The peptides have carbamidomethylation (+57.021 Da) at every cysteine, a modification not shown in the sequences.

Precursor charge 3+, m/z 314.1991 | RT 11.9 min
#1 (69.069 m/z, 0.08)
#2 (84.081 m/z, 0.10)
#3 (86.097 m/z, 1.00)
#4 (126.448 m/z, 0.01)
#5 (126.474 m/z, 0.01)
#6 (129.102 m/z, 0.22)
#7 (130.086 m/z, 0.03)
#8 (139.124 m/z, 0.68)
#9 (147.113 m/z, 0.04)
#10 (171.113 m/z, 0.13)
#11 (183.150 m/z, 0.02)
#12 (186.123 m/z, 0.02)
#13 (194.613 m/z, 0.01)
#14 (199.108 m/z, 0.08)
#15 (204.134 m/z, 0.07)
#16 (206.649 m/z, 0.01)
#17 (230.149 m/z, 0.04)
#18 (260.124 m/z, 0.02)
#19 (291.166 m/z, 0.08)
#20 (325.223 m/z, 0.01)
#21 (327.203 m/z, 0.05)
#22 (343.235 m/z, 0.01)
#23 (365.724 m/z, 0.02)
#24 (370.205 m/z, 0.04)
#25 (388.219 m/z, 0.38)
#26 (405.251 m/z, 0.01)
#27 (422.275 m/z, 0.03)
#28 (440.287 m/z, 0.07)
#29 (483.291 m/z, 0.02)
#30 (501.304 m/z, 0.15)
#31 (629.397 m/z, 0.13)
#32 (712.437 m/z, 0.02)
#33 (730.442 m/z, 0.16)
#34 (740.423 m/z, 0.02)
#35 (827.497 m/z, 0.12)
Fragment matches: y1 (147.113), y2 (204.134), y3 (291.166), y4 (388.219), y4^2+ (194.613), y5 (501.304), y6 (629.397), y7 (730.442), y7^2+ (365.724), y8 (827.497), b4 (440.287), y1-18 (129.102), y1-17 (130.086), y2-18 (186.123), y4-18 (370.205), y5-18 (483.291), y7-18 (712.437), y8-18^2+ (405.251), b4-18 (422.275), a2 (183.150), int(PT-28) (171.113), int(PT) (199.108), int(TK) (230.149), int(TKL-18) (325.223), int(PTK) (327.203), int(TKL) (343.235), immonium K-17 (84.081), immonium L/I (86.097)
Interpretation: IPTKLPSGK
Match confidence: 0.99
Elemental formula: C43H77N11O12
Calculated mass: 939.5753 Da
Mass error: +0.2 ppm
Share of listed intensity explained: 79%
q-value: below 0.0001
Protein match: NodB homology domain-containing protein (SMACR_07191, A0A8S8ZTM7)
Residues: 575-583

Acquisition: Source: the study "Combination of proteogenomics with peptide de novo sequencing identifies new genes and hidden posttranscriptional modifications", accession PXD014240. Species: Sordaria macrospora. Experimental condition: strain: R19027 (wild type); genotype: wild type; genome: PRJNA391581; material: mycelium; time: 7 days; medium: BMM liquid medium; method: trypsin digestion, pH 8. The enzyme used for digestion was trypsin.